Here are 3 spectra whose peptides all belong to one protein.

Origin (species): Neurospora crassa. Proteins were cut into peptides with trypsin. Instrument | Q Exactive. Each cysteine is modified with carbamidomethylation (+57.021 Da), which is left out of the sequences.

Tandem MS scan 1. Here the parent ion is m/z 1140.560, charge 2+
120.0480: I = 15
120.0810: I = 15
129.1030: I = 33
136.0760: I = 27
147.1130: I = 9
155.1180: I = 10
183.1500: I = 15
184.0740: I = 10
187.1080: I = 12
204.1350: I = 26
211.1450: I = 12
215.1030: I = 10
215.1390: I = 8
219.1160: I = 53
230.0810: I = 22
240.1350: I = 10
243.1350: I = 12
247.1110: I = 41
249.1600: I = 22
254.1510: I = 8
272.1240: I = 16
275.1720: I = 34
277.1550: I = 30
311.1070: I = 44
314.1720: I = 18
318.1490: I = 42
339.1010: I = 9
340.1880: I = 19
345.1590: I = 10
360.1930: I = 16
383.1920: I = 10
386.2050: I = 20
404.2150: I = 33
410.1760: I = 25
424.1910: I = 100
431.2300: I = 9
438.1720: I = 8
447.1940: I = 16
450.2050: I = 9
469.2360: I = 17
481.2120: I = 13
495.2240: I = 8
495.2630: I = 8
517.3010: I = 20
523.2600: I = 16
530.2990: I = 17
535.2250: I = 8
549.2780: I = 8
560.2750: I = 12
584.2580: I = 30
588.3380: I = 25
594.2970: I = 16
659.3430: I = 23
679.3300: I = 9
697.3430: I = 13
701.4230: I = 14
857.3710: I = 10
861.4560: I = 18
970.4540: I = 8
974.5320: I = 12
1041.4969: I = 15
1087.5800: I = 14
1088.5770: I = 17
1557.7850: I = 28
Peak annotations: y1-H2O (129.1030) | imm(Y) (136.0760) | y1 (147.1130) | y2-NH3 (187.1080) | y2 (204.1350) | a2 (249.1600) | y3 (275.1720) | b2 (277.1550) | internal AIE (314.1720) | internal M[Oxidation]VA (318.1490) | internal EPL (340.1880) | internal CLA (345.1590) | b3-CH4SO (360.1930) | y4-H2O (386.2050) | y4 (404.2150) | internal YM[Oxidation]V (410.1760) | b3 (424.1910) | internal M[Oxidation]VAE (447.1940) | internal YM[Oxidation]VA (481.2120) | a4 (495.2630) | y5 (517.3010) | b4 (523.2600) | b5-CH4SO (530.2990) | internal PLEED (584.2580) | y6 (588.3380) | b5 (594.2970) | b6-CH4SO (659.3430) | internal PLEEDL (697.3430) | y7 (701.4230) | y8 (861.4560) | y9 (974.5320) | y14 (1557.7850)
Match: LYM[Oxidation]VAEPLEEDLCLAIEAGK (prob. 99%)

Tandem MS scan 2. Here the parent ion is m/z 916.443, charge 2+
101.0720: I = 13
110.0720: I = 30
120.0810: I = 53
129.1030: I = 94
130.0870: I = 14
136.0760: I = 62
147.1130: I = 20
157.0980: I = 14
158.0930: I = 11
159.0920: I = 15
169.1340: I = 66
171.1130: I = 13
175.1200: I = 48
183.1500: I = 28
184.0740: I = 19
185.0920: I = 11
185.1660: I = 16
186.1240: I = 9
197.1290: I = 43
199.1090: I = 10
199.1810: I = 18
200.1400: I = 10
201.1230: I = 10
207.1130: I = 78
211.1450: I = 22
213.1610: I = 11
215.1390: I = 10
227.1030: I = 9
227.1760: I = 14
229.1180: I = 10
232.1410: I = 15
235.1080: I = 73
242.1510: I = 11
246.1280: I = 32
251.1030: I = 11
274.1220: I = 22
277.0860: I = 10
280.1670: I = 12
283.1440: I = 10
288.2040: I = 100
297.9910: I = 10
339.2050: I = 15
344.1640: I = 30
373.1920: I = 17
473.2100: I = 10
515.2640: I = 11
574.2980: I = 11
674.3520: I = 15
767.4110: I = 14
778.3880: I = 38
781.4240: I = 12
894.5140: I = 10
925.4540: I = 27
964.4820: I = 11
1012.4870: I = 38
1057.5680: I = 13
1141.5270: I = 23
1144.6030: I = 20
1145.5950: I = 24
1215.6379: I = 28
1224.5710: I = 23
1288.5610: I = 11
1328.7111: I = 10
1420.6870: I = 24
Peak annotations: imm(F) (120.0810) | imm(Y) (136.0760) | y1-NH3 (158.0930) | y1 (175.1200) | a2 (207.1130) | b2 (235.1080) | y2 (288.2040) | internal PVM[Oxidation] (344.1640) | internal PVM[Oxidation]E (473.2100) | y5 (574.2980) | y7 (778.3880) | y8 (925.4540) | y9 (1012.4870) | y10 (1141.5270) | y11-CH4SO (1224.5710) | y11 (1288.5610) | y13-CH4SO (1420.6870)
Match: AYLPVM[Oxidation]ESFGFNGDLR (prob. 90%)

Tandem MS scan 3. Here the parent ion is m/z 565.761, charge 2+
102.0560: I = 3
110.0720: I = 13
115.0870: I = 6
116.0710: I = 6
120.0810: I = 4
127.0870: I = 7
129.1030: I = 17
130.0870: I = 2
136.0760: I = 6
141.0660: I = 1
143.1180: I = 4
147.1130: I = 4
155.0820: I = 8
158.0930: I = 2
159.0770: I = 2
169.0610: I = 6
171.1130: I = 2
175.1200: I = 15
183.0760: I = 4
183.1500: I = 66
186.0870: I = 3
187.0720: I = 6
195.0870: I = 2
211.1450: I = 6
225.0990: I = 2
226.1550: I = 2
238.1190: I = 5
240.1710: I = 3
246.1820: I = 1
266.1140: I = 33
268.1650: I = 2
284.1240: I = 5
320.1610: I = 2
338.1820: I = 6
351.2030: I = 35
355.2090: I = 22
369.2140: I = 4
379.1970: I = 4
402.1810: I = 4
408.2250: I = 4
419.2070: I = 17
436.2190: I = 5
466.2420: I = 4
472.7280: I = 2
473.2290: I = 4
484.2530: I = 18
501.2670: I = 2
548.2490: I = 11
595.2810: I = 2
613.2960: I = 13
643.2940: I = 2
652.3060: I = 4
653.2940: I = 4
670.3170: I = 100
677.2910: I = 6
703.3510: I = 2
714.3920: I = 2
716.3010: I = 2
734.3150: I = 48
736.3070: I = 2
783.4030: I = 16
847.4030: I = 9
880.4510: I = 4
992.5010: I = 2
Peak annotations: a1 (102.0560) | y1-NH3 (158.0930) | a2 (159.0770) | b2-H2O (169.0610) | y1 (175.1200) | b2 (187.0720) | b3-H2O (266.1140) | internal GPI (268.1650) | b3 (284.1240) | y3-CH4SO (355.2090) | b4-H2O (379.1970) | y3-NH3 (402.1810) | y3 (419.2070) | b5-H2O (436.2190) | y8(2+) (472.7280) | y4-CH4SO (484.2530) | y4 (548.2490) | y5-CH4SO (613.2960) | y6-CH4SO (670.3170) | y5 (677.2910) | y6-H2O (716.3010) | y6 (734.3150) | y7-CH4SO (783.4030) | y7 (847.4030) | y8-CH4SO (880.4510)
Match: EGPIGEEPM[Oxidation]R (prob. 99%)

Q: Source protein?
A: Elongation factor 2 (cot-3, Q96X45).

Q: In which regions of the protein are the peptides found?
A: LYMVAEPLEEDLCLAIEAGK (587-606), EGPIGEEPMR (674-683), AYLPVMESFGFNGDLR (771-786).

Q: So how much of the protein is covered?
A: 5% (46 of 844 residues).